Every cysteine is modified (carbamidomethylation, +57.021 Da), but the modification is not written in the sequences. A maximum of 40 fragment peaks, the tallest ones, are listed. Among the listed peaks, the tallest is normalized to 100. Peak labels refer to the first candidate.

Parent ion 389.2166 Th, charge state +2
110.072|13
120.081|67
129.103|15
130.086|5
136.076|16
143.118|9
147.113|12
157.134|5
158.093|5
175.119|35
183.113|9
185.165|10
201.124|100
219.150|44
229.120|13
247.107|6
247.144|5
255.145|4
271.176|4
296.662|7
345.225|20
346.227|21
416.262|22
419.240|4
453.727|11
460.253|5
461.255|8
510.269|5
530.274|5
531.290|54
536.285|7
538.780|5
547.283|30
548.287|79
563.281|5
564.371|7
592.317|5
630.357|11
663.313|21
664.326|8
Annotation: 120.08: imm F; 158.09: y1-17; 175.12: y1; 219.15: a2; 247.14: b2; 271.18: y2-17; 416.26: y4; 531.29: y5; 630.36: y6
Peptide: FVDGALR - 0.98
PTMs: none; Share of listed intensity explained: 35%; Protein: DIS3-like exonuclease 2 (Dis3l2, Q8CI75); Protein positions: 542-548; Order not fixed by the main ion series: G4-L6

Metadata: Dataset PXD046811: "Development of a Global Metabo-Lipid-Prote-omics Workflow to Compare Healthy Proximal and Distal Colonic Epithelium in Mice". Sample source (organism): Mus musculus. The sample: genotype: wild type; health: healthy. Protease used: trypsin. MS instrument: Q Exactive HF-X | fragmentation: HCD.